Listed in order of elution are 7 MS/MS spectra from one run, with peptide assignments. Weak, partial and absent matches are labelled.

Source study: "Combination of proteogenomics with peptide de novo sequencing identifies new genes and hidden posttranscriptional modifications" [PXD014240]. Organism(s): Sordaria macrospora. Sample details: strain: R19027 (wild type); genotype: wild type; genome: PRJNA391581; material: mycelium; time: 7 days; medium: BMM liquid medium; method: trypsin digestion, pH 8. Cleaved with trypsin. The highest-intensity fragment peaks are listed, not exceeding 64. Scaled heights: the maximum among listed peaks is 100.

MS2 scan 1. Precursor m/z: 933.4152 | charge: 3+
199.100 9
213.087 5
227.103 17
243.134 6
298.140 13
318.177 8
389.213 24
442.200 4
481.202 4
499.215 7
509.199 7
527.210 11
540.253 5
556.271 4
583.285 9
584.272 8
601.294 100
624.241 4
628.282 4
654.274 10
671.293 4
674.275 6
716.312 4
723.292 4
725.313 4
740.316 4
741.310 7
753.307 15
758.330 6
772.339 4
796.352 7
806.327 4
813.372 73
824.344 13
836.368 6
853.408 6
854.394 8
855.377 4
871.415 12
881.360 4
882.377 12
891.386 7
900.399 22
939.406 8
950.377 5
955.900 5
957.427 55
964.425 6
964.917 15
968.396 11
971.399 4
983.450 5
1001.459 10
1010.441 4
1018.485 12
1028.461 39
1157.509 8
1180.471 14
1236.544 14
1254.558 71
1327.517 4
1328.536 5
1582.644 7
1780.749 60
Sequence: IEANQDTVFPTSD(-h2o)GSPEAGSPDPDAGNK
Reliability: 0.60
Other contenders: IEANQDTVFPTS(-h2o)DGSPEAGSPDPDAGNK (0.10); IEANQDTVFPTSDGS(-h2o)PEAGSPDPDAGNK (0.10)
Same sequence; the site is what is uncertain.
Explained peaks for the first candidate:
601.294,y6
813.372,y8
1254.558,y13
1780.749,y19
957.427,y10
1028.461,y11
389.213,y4
900.399,y9
227.103,internal PE
1236.544,y13-H2O
298.140,internal PEA
871.415,b8
1018.485,b9
882.377,y19-NH3²⁺
527.210,internal PTSD(-h2o)GS
1001.459,b9-NH3
654.274,b6-NH3
583.285,y6-H2O
1157.509,y12
318.177,y3
584.272,y6-NH3
939.406,y10-H2O
854.394,b8-NH3
796.352,y8-NH3
1582.644,y17
964.425,y20²⁺
853.408,b8-H2O
243.134,b2
955.900,y20-NH3²⁺
213.087,internal PD
671.293,b6
772.339,b7
1010.441,y11-H2O
716.312,y7
556.271,b5

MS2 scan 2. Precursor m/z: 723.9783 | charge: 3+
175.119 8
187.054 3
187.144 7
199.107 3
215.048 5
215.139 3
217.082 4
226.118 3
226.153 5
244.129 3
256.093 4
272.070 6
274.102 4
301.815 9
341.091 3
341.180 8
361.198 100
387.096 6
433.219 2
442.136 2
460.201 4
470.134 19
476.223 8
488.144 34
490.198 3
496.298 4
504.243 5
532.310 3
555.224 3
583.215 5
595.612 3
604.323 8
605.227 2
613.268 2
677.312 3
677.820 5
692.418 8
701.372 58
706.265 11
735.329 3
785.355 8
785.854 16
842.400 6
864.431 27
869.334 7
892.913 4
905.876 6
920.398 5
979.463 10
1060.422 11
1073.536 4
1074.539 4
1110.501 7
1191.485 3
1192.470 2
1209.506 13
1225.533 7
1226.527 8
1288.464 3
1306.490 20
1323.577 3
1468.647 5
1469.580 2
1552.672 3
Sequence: C(pyrocam)AGDTITDKDMDYPKDWR
Reliability: 0.75
Explained peaks:
361.198,y2
701.372,y5
488.144,b5
864.431,y6
1306.490,b12
470.134,b5-H2O
1060.422,b10
979.463,y7
476.223,y3
1226.527,y9 13C
785.355,y12²⁺
341.180,internal PKD
604.323,y4
175.119,y1
187.144,internal TI-CO
1110.501,y8
1225.533,y9
387.096,b4
272.070,b3
1468.647,y11
504.243,internal DYPK
215.048,b2
226.153,internal PK
583.215,b6-H2O
274.102,internal GDT
217.082,internal DT
256.093,internal GDT-H2O
460.201,internal TDKD
187.054,a2
1552.672,y12-NH3
215.139,internal TI
244.129,internal DK
490.198,internal DKDM
677.312,y10²⁺
613.268,y9²⁺

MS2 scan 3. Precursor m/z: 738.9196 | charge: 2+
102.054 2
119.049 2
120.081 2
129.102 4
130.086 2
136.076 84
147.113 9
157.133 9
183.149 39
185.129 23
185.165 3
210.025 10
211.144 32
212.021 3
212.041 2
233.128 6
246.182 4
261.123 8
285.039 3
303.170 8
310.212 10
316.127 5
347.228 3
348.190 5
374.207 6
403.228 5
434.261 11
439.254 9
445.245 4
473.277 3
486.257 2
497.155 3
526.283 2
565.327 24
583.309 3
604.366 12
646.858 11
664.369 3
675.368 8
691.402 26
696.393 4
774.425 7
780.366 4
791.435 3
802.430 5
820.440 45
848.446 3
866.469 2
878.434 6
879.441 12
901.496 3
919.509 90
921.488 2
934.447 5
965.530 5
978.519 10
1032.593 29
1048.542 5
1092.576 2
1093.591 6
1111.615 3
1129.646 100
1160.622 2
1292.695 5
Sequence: LAYPIVESGISTVK
Reliability: 0.99
Explained peaks:
1129.646,y11
919.509,y9
136.076,immonium Y
820.440,y8
183.149,internal PI-CO
211.144,internal PI
1032.593,y10
691.402,y7
565.327,y11²⁺
185.129,b2
604.366,y6
646.858,y12²⁺
434.261,y4
310.212,internal PIV
439.254,internal PIVE
157.133,a2
147.113,y1
261.123,internal YP
374.207,internal YPI
233.128,internal YP-CO
348.190,b3
802.430,y8-H2O
129.102,y1-H2O
246.182,y2
445.245,b4
901.496,y9-H2O
583.309,internal PIVESG
473.277,internal YPIV
347.228,y3
130.086,y1-NH3
102.054,immonium E
526.283,internal PIVES

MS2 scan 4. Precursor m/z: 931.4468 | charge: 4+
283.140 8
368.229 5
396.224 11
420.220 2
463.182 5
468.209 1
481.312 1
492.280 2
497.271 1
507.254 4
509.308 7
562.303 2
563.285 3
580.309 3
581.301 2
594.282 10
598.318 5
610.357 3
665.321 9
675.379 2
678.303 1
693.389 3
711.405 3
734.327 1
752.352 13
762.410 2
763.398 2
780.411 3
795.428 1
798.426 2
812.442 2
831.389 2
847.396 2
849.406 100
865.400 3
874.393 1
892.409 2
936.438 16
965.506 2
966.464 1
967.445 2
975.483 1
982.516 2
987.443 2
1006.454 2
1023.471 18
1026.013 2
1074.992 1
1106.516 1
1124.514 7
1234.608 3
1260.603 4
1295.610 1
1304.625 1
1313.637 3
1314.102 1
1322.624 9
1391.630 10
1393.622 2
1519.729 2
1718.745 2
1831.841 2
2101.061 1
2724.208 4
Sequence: TTPANIITSTPYSDLTNTLTKS(ph)PTTSSPSASSSSAR
Reliability: 0.85
Explained peaks:
849.406,y9
1023.471,y11
936.438,y10
752.352,y8
396.224,internal PANI
594.282,y6
1391.630,y15-H3PO4
665.321,y7
1322.624,y14
283.140,internal PAN
1124.514,y12
509.308,internal PANII
463.182,internal PYSD
598.318,b6
507.254,y5
693.389,b7-H2O
610.357,internal PANIIT
580.309,b6-H2O
711.405,b7
1718.745,y17
1831.841,y18
1006.454,y11-NH3
420.220,y4
982.516,b10-H2O
1519.729,y16-H3PO4
831.389,y9-H2O
812.442,b8
468.209,b5-NH3
1106.516,y12-H2O
795.428,b8-NH3

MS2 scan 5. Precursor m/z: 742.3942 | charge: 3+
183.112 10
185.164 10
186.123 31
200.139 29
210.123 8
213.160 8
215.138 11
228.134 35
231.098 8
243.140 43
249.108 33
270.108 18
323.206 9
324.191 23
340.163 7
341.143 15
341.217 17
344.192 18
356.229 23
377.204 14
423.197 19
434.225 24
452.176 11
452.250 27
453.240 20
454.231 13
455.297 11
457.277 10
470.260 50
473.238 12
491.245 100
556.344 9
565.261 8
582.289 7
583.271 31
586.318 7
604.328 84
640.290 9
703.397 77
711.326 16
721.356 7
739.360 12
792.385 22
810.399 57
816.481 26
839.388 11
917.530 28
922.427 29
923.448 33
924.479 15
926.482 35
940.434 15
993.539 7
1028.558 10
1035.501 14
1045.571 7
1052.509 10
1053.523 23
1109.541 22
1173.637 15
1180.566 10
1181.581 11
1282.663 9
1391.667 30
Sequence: QVLEPGDALEGAQTIVLGGKTE
Reliability: 0.99
Explained peaks:
491.245,y5
604.328,y6
703.397,y7
810.399,b8
470.260,b4
228.134,b2
249.108,y2
186.123,internal GK
583.271,internal PGDALE
1391.667,b14-H2O
200.139,a2
917.530,y9
452.250,b4-H2O
816.481,y8
434.225,y4
356.229,internal LGGK
324.191,b3-NH3
1109.541,b11
792.385,b8-H2O
453.240,b4-NH3
270.108,internal PGD
344.192,internal GGKT
341.217,b3
1173.637,y12
341.143,internal PGDA
1035.501,b10-NH3
377.204,y3
454.231,internal PGDAL
473.238,y5-H2O
739.360,b7
215.138,internal TI
185.164,internal VL-CO
1180.566,b12
1052.509,b10
1028.558,y10-NH3
323.206,b3-H2O
213.160,internal VL
210.123,b2-H2O
231.098,y2-H2O
721.356,b7-H2O
586.318,y6-H2O

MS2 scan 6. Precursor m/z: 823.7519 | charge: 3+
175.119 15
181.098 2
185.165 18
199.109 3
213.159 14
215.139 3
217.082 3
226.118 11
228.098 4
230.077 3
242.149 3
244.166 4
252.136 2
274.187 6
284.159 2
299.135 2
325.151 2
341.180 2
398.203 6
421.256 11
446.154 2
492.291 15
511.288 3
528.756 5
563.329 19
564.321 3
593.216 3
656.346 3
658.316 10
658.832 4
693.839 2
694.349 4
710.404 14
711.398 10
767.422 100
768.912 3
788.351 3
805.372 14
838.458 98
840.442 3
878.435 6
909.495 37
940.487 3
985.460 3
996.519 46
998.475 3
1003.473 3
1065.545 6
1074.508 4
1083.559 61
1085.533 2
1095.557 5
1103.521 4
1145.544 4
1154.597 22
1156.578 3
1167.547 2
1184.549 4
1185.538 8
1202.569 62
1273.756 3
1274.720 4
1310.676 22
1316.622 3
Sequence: IVSEN(deam)NFPTAAGLASSAAGFAAFVR
Reliability: 0.55
Other contenders: IVSENN(deam)FPTAAGLASSAAGFAAFVR (0.40)
Same sequence; the site is what is uncertain.
Explained peaks for the first candidate:
767.422,y7
838.458,y8
1202.569,b12
1083.559,y11
996.519,y10
909.495,y9
1154.597,y12
563.329,y5
185.165,a2
175.119,y1
492.291,y4
710.404,y6
805.372,b7
213.159,b2
421.256,y3
1185.538,b12-NH3
398.203,internal PTAAG
1065.545,y11-H2O
274.187,y2
1074.508,b10
1145.544,b11
1184.549,b12-H2O
788.351,b7-NH3
242.149,internal AGL
1003.473,b9
199.109,internal PT
511.288,internal PTAAGL
217.082,internal SE
985.460,b9-H2O
230.077,internal N(deam)N
181.098,internal PT-H2O
341.180,internal PTAA
1085.533,y22²⁺
446.154,internal SEN(deam)N

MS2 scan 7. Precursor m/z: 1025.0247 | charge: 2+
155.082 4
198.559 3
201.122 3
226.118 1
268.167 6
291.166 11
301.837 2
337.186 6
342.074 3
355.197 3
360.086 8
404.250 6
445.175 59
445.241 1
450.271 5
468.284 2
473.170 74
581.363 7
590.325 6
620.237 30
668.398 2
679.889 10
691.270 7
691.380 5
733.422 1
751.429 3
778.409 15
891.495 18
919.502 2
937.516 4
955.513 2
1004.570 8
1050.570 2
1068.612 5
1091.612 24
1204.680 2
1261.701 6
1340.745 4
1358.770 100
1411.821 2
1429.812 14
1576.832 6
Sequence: C(pyrocam)TDIFAPGLSILSTWIGSK
Reliability: 0.70
Explained peaks:
1358.770,y13
473.170,b4
445.175,a4
620.237,b5
1091.612,y10
891.495,y8
778.409,y7
1429.812,y14
291.166,y3
679.889,y13²⁺
1004.570,y9
360.086,b3
691.270,b6
581.363,internal PGLSIL
590.325,y5
1261.701,y12
268.167,internal PGL
404.250,y4
691.380,y6
155.082,internal PG
1340.745,y13-H2O
355.197,internal PGLS
201.122,internal LS
342.074,b3-H2O
468.284,internal PGLSI
1204.680,y11
226.118,internal APG